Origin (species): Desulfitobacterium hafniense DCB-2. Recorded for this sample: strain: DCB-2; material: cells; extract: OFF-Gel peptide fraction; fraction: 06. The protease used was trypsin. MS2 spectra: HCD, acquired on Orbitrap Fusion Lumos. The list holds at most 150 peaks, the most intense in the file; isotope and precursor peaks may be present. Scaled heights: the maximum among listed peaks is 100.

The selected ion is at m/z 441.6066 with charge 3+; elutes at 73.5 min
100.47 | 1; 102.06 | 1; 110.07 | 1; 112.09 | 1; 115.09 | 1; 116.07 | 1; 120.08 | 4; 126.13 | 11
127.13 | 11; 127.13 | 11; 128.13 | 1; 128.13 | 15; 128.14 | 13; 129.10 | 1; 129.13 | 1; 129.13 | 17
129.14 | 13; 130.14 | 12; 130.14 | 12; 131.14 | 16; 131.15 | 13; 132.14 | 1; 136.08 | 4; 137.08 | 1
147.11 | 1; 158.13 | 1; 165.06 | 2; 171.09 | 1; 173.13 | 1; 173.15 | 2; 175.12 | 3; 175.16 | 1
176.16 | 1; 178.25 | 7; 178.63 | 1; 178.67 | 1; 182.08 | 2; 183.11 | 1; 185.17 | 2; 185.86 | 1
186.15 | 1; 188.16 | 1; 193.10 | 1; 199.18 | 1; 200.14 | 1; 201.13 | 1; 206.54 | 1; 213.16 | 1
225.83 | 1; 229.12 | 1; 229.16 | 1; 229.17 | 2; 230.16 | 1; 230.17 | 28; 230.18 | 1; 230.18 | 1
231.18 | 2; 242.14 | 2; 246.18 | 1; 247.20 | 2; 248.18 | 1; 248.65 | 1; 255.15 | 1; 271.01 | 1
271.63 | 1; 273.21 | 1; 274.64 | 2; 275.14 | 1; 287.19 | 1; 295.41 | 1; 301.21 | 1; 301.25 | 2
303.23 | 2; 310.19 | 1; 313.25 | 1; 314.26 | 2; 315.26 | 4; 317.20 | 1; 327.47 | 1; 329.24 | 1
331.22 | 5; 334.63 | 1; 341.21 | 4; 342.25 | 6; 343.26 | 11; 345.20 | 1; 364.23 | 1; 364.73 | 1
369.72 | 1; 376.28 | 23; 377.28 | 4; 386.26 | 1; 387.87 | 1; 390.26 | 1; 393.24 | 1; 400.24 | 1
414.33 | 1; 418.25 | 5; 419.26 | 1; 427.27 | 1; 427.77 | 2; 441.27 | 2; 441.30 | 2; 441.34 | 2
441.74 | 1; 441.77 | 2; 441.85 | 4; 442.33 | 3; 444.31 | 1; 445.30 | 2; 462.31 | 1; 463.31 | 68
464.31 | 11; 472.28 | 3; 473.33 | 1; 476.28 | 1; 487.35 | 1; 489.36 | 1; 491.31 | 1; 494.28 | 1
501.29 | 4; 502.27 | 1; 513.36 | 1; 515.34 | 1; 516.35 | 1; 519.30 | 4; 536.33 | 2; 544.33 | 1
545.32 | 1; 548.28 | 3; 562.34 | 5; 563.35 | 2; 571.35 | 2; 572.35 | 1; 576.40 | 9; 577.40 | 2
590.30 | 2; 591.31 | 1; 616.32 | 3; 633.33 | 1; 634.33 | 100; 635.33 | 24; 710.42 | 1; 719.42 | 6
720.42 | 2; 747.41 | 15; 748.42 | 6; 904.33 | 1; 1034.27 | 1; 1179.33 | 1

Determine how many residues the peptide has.
8 residues.

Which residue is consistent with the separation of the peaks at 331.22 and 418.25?
Observed difference: 87.03. Matching residue: serine (S). Residue mass: 87.03.

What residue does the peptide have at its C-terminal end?
Lysine, symbol K.

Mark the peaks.
376.28 (y1) | 463.31 (y2) | 576.40 (y3) | 331.22 (b1) | 418.25 (b2) | 519.30 (b3) | 634.33 (b4) | 747.41 (b5) | 445.30 (y2-H2O) | 400.24 (b2-H2O) | 501.29 (b3-H2O) | 616.32 (b4-H2O) | 303.23 (a1) | 390.26 (a2) | 491.31 (a3) | 719.42 (a5) | 173.13 (internal IS-CO) | 183.11 (internal IS-H2O) | 201.13 (internal IS) | 229.12 (internal DL) | 230.17 (whole tag) | 126.13 (reporter) | 127.13 (reporter) | 127.13 (reporter) | 128.13 (reporter) | 128.13 (reporter) | 128.14 (reporter) | 129.13 (reporter) | 129.13 (reporter) | 129.14 (reporter) | 130.14 (reporter) | 130.14 (reporter) | 131.14 (reporter) | 131.15 (reporter) | 132.14 (reporter 13C) | 231.18 (whole tag 13C) | 377.28 (y1 13C) | 419.26 (b2 13C) | 464.31 (y2 13C) | 577.40 (y3 13C) | 635.33 (b4 13C) | 720.42 (a5 13C) | 748.42 (b5 13C)

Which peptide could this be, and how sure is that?
[TMT6plex]-TSTDLISK[TMT6plex]
Confidence: almost certain

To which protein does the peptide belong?
Ferritin (Dhaf_2260, B8FST0), residues 133 to 140.

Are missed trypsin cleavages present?
Missed sites: 0.

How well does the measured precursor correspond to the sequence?
The calculated m/z equals 441.6026; accordingly, the error equals +9.1 ppm.